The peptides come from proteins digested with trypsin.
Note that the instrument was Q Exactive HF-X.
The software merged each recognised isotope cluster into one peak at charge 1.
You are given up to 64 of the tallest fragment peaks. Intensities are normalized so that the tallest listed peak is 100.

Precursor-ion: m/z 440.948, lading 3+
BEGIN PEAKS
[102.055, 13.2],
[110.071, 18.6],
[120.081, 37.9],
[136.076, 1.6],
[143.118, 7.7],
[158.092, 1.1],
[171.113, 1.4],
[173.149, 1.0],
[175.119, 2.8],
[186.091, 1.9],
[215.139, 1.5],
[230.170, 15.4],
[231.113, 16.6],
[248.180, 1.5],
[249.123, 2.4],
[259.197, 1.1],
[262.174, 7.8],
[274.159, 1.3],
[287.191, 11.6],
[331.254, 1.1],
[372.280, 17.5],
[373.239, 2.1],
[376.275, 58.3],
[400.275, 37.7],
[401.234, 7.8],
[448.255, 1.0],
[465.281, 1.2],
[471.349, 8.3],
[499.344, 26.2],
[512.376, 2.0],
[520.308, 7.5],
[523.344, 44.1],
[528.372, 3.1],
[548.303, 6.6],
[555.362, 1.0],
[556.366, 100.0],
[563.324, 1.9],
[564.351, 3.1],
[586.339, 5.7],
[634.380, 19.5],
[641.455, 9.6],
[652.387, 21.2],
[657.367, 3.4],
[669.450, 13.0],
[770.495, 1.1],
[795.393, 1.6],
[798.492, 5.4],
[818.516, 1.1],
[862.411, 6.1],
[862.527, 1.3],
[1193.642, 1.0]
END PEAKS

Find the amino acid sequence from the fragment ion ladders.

The precursor ion at m/z 440.948 carries charge 3+, so its neutral mass is 1319.822 Da.

y ladder from the C-terminus, baseline water + proton = 19.018:
y1 376.275: +357.257 = K(+229.16)
y2 523.344: +147.069 = F
y3 652.387: +129.043 = E
Subtracting the last y ion from MH+: 668.44 = a stretch that the mass alone does not identify

From the N-terminus, the b series, with one proton (1.007) as its origin:
b1 287.191: +286.184 = G with the terminal +229.16
b2 400.275: +113.084 = L/I
b3 499.344: +99.069 = V
b4 556.366: +57.022 = G
b5 669.450: +113.084 = L/I
b6 798.492: +129.042 = E
Interval from the last b ion to the full peptide (MH+ less H2O): 504.33 = perhaps F + K(+229.16) (order unknown)

Sequence matched: (+229.16)-GLVGIEFK(+229.16) (theoretical mass 1319.822 Da). These steps cannot tell L from I.

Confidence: near certain
Fragment matches:
imm(E) 102.055
imm(F) 120.081
internal-GI-28 143.118
internal-GI 171.113
intact tag 230.170
a1 259.197
y2(2+) 262.174
b1 287.191
a2 372.280
y1 376.275
b2 400.275
a3 471.349
b3 499.344
y2 523.344
a4 528.372
b4 556.366
y3-18 634.380
a5 641.455
y3 652.387
b5 669.450
a6 770.495
b6 798.492